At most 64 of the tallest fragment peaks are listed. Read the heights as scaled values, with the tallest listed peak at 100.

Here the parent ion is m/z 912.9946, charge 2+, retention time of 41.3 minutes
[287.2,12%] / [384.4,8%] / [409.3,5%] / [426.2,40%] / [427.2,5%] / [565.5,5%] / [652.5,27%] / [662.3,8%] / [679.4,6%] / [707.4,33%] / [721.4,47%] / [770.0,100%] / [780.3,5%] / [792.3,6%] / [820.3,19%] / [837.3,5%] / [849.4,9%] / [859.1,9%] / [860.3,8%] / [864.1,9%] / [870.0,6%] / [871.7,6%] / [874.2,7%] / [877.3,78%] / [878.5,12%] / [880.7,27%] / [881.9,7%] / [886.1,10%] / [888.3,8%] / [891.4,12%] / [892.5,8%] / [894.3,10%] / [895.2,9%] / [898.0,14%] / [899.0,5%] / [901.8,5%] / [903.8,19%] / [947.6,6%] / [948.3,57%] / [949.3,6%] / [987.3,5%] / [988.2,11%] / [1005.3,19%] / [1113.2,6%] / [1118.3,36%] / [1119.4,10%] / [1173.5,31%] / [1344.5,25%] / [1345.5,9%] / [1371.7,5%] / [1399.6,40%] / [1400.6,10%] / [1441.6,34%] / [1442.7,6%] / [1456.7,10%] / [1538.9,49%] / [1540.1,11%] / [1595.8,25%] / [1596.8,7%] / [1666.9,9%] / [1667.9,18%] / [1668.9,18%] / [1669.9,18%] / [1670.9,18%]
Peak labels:
287.2  b(1)
384.4  b(2)
409.3  y(4)-NH3
426.2  y(4)
427.2  y(4) isotope
652.5  y(6)
679.4  a(5)
707.4  b(5)
721.4  y(13)++
770.0  y(14)++
780.3  y(7)
792.3  a(6)
820.3  b(6)
877.3  y(8)
903.8  prec-H2O++
948.3  b(7)
949.3  b(7) isotope
987.3  y(9)-H2O
1005.3  y(9)
1118.3  y(10)
1119.4  y(10) isotope
1173.5  b(9)
1344.5  y(12)
1345.5  y(12) isotope
1371.7  a(11)
1399.6  b(11)
1400.6  b(11) isotope
1441.6  y(13)
1442.7  y(13) isotope
1456.7  b(12)
1538.9  y(14)
1540.1  y(14) isotope
Putative peptide: [TMT6plex]-GPPPELQPQPEGPPR
Match probability: 99%
Modifications: a TMT 6/10/11-plex tag on the N-terminus
Bond coverage: 10 of 14
Organism: Homo sapiens
Observed mass: 1823.975 Da
Residues the ladder does not order: P4-E5, P10-E11, P13-R15

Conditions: Organism(s): Homo sapiens. Cells and islets lysed, FASP digestion, TMT 11-plex labelling, offline basic pH reversed-phase fractionation into 12 fractions; nanoLC (Accucore C18, 2.5 h gradient) on Orbitrap Fusion with multi-notch SPS-MS3 quantification. Sample details: run type: fraction series; material: hiPSC-derived pancreatic endocrine cells and adult pancreatic islets (mixed in TMT pool); extract: basic pH reversed-phase peptide fraction. Digestion protease: trypsin. Fragment spectra were generated by CID and measured on Orbitrap Fusion. Expect fragment mass errors of up to 0.5 m/z.